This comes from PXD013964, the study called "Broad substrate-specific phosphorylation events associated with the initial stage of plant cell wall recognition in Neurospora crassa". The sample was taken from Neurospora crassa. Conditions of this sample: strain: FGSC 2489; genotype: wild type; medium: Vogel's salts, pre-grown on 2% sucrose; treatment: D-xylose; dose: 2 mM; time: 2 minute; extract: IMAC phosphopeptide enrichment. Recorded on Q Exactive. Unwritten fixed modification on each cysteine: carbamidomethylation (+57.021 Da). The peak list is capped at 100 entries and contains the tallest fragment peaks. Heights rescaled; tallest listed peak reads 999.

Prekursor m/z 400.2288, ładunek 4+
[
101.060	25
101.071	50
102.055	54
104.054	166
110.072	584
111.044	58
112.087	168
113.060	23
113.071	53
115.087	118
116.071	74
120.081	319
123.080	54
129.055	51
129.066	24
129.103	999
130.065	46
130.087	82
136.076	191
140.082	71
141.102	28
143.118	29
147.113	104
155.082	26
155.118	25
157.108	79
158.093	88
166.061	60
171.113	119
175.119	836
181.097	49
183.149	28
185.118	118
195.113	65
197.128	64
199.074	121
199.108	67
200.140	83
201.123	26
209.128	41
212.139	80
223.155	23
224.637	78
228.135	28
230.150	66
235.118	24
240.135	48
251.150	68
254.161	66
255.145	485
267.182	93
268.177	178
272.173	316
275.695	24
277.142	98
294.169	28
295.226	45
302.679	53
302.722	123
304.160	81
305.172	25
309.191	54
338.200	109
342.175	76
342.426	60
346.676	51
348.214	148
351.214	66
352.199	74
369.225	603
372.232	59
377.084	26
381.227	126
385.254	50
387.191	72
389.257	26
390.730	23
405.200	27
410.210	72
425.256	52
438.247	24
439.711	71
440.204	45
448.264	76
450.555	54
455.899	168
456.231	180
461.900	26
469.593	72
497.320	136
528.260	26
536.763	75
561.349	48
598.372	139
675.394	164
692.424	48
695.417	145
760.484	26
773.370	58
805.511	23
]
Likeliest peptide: KRPT(+79.97)LNIPTKPPR [very high, 99%]
PTMs: phosphorylation on T4
Theoretical neutral mass: 1596.8865 Da
Order not shown by the fragments: K1-I7
Labelled peaks:
- 112.087: imm R-NH3
- 157.108: y1-H2O+
- 158.093: y1-NH3+
- 175.119: y1+
- 185.118: y3++
- 254.161: y2-H2O+
- 255.145: y2-NH3+
- 268.177: b2-NH3+
- 272.173: y2+
- 348.214: y6++
- 351.214: y3-H2O+
- 352.199: y3-NH3+
- 369.225: y3+
- 387.191: b6-NH3++
- 497.320: y4+
- 598.372: y5+
- 692.424: b6-H3PO4+
- 695.417: y6+
- 773.370: b6-NH3+
- 805.511: b7-H3PO4+